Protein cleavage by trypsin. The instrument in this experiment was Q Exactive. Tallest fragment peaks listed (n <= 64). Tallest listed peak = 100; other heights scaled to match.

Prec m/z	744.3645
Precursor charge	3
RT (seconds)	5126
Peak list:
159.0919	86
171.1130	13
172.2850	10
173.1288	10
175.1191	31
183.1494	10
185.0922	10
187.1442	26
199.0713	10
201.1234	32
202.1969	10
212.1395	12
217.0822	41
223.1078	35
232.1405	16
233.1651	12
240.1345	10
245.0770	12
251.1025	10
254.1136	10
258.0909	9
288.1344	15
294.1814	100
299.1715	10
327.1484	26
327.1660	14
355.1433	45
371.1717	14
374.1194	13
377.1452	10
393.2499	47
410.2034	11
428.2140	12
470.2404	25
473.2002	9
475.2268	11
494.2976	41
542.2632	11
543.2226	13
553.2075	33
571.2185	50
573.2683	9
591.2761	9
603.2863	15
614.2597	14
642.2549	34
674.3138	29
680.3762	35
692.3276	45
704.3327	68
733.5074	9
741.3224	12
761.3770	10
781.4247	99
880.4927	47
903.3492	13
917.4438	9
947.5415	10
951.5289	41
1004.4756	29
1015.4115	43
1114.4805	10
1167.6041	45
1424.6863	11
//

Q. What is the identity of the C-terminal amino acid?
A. Lysine, i.e. K.

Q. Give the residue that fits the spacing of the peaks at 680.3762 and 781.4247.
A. The match is threonine (T): gap 101.0485, residue mass 101.0477.

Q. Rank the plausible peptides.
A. YSGSLTTPPC[Carbamidomethyl]SEAVTWTVFK
Probability: 0.99

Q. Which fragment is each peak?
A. 294.1814 [y2+]; 781.4247 [y6+]; 159.0919 [imm(W)]; 704.3327 [y12-NH3++]; 571.2185 [PPC[Carbamidomethyl]SE internal]; 393.2499 [y3+]; 880.4927 [y7+]; 692.3276 [b7-H2O+]; 355.1433 [PPC[Carbamidomethyl] internal]; 1167.6041 [y10+]; 951.5289 [y8+]; 217.0822 [SE internal]; 494.2976 [y4+]; 223.1078 [a2+]; 680.3762 [y5+]; 642.2549 [PPC[Carbamidomethyl]SEA internal]; 201.1234 [SL internal]; 288.1344 [TW internal]; 171.1130 [AV internal]; 1424.6863 [y12+]; 761.3770 [y13++]; 251.1025 [b2+]; 377.1452 [b4-H2O+]; 199.0713 [SE-H2O internal]; 173.1288 [SL-CO internal]; 258.0909 [PC[Carbamidomethyl] internal]; 591.2761 [b6-H2O+]

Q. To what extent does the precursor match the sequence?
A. The m/z should be 744.3612 in theory, so the error is +4.5 ppm.

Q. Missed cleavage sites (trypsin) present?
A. No missed cleavages.

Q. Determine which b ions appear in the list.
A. b2.

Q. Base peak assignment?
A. m/z 294.1814 = y2+; the last 2 residues (FK), charge 1+.